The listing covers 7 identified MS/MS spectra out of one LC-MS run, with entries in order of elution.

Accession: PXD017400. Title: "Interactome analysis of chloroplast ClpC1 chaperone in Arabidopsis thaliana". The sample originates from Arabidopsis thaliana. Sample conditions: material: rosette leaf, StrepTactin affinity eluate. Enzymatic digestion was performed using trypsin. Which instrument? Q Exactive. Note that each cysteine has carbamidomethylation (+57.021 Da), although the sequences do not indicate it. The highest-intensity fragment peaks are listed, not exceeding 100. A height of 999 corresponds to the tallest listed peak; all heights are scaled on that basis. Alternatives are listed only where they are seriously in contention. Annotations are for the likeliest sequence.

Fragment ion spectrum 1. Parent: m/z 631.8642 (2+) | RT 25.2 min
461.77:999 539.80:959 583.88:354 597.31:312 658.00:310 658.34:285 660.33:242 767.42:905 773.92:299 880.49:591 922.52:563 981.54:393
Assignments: 597.31 is y(5) | 767.42 is y(7) +GI | 880.49 is y(8) +I | 981.54 is y(9) +T | 539.80 is y(10)^2 +P
Sequence: LAPTIGIAVDHR [0.90]
PTMs: none; Calculated monoisotopic mass: 1261.7143 Da

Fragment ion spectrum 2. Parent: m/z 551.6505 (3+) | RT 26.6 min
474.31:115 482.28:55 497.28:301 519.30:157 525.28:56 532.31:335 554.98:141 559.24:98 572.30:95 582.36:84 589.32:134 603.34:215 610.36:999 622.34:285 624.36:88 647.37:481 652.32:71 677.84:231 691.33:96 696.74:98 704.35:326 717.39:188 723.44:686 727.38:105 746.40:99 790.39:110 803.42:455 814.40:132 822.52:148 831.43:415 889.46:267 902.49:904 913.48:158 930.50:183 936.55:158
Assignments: 532.31 is y(5) | 603.34 is y(6) +A | 717.39 is y(7) +N | 831.43 is y(8) +N | 930.50 is y(9) +V | 497.28 is b(5) | 610.36 is b(6) +I | 723.44 is b(7) +I | 822.52 is b(8) +V | 936.55 is b(9) +N | 814.40 is y(8)-17 | 913.48 is y(9)-17
Sequence: KGVPDIIVNNAGTINK [0.90]
PTMs: none; Calculated monoisotopic mass: 1651.9257 Da

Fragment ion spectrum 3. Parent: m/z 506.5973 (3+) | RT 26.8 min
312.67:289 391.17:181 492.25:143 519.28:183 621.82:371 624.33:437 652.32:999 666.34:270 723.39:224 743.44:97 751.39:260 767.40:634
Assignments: 519.28 is y(4) | 666.34 is y(5) +F | 767.40 is y(6) +T | 652.32 is b(6) | 751.39 is b(7) +V | 621.82 is b(11)^2 | 624.33 is a(6) | 723.39 is a(7)
Sequence: SRGFGFVTFKDEK [0.90]
PTMs: none; Calculated monoisotopic mass: 1516.7674 Da

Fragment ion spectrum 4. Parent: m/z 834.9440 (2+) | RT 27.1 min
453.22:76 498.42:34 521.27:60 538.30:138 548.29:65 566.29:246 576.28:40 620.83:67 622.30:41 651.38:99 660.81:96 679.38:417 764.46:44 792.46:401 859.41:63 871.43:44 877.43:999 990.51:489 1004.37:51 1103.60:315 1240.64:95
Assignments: 622.30 is y(6) | 877.43 is y(9) +PSA | 990.51 is y(10) +I | 1103.60 is y(11) +L | 1240.64 is y(12) +H | 620.83 is y(12)^2 | 566.29 is b(5) | 679.38 is b(6) +L | 792.46 is b(7) +I | 859.41 is y(9)-18 | 548.29 is b(5)-18 | 538.30 is a(5) | 651.38 is a(6) | 764.46 is a(7)
Sequence: LLDSHLIPSATASESK [0.90]
PTMs: none; Calculated monoisotopic mass: 1667.8730 Da; Protein's organism: Arabidopsis thaliana

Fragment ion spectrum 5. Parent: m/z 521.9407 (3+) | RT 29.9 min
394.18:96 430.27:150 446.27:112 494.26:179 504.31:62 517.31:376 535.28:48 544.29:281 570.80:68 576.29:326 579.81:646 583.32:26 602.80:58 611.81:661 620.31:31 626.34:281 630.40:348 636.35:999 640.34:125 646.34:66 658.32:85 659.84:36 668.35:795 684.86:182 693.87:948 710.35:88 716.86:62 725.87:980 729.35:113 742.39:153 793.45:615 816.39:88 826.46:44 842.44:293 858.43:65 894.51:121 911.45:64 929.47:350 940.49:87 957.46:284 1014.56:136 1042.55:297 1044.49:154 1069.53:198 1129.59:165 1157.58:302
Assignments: 494.26 is y(4) | 710.35 is y(6) +TD | 576.29 is y(10)^2 | 611.81 is y(11)^2 +A | 668.35 is y(12)^2 +L | 725.87 is y(13)^2 +D | 1157.58 is b(11) | 430.27 is y(4)-64 | 646.34 is y(6)-64 | 544.29 is y(10)-64^2 | 579.81 is y(11)-64^2 | 602.80 is y(11)-18^2 | 636.35 is y(12)-64^2 | 659.84 is y(12)-17^2 | 693.87 is y(13)-64^2 | 716.86 is y(13)-18^2 | 1129.59 is a(11)
Sequence: LDLAGRDLTDSLM[+15.9949]K [0.99]
PTMs: oxidation on M13; Calculated monoisotopic mass: 1562.7974 Da; Protein's organism: Arabidopsis thaliana

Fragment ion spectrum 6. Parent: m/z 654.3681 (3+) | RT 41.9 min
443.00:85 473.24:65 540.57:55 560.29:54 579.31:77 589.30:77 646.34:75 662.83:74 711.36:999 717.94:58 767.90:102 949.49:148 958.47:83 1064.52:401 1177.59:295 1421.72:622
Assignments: 1064.52 is y(8) | 1177.59 is y(9) +L | 589.30 is y(9)^2 | 662.83 is y(10)^2 +F | 1421.72 is y(11) +P | 711.36 is y(11)^2 | 767.90 is y(12)^2 +L
Sequence: ILSLLPFLNNEKQFER [0.90]
PTMs: none; Calculated monoisotopic mass: 1960.0782 Da; Protein's organism: Arabidopsis thaliana

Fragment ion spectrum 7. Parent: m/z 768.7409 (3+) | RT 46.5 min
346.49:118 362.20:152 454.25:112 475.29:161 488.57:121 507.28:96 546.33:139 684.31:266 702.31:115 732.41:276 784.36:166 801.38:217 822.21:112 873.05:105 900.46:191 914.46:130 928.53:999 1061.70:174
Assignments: 362.20 is y(4) | 475.29 is y(5) +I | 546.33 is y(6) +A | 732.41 is y(7) +W | 928.53 is y(9) +PV | 702.31 is b(6) | 801.38 is b(7) +V | 900.46 is b(8) +V | 684.31 is b(6)-18 | 784.36 is b(7)-17 | 454.25 is int(PVWA)
Sequence: VTNWSNVVIAYEPVWAIGTGK [0.90]
PTMs: none; Calculated monoisotopic mass: 2303.1950 Da; Protein's organism: Arabidopsis thaliana